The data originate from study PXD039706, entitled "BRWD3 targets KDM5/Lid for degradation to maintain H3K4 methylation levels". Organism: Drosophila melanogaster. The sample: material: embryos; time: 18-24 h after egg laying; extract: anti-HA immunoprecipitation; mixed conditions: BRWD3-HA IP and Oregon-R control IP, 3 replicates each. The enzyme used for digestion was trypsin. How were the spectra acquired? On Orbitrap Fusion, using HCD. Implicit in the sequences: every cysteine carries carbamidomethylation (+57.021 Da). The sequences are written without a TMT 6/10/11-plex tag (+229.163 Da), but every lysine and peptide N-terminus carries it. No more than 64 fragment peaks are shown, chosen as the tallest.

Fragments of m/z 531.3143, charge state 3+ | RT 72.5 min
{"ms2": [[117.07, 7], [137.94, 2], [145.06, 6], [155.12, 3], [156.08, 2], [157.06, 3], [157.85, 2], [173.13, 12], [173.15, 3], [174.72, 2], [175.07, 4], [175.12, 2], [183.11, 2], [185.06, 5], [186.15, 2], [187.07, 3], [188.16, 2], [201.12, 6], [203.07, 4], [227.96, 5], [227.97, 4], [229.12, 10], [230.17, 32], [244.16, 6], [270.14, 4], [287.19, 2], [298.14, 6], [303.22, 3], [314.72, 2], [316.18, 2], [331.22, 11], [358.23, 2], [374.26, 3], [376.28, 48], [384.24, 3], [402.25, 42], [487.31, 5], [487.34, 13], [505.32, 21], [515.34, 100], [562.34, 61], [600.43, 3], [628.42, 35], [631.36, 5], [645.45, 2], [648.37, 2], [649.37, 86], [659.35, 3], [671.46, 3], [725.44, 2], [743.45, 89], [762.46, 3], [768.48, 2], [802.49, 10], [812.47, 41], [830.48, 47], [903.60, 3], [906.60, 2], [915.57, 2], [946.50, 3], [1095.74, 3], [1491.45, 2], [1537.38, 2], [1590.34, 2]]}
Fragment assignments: 515.34 b3, 743.45 b5, 649.37 y4, 562.34 y3, 376.28 y1, 830.48 b6, 402.25 b2, 812.47 b6-H2O, 628.42 b4, 230.17 cleaved tag, 505.32 y2, 487.34 a3, 173.13 int(SL-CO), 331.22 b1, 229.12 int(LD), 802.49 a6, 117.07 int(SG-CO), 145.06 int(SG), 201.12 int(SL), 244.16 y2-H2O^2+, 487.31 y2-H2O, 631.36 y10^2+, 185.06 int(DS-H2O), 175.07 int(DS-CO), 203.07 int(DS), 374.26 a2, 762.46 y5, 600.43 a4, 187.07 int(GE), 946.50 y7-H2O, 303.22 a1, 384.24 b2-H2O, 316.18 y4-H2O^2+, 183.11 int(SL-H2O), 725.44 b5-H2O
Match: TALLDSLSGEK (almost certain, 99%)
Formula: C64[13C]8H124N14[15N]2O23; Precursor error: -1.5 ppm; Explained intensity: 90%; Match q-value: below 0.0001; Precursor neutral mass: 1590.921 Da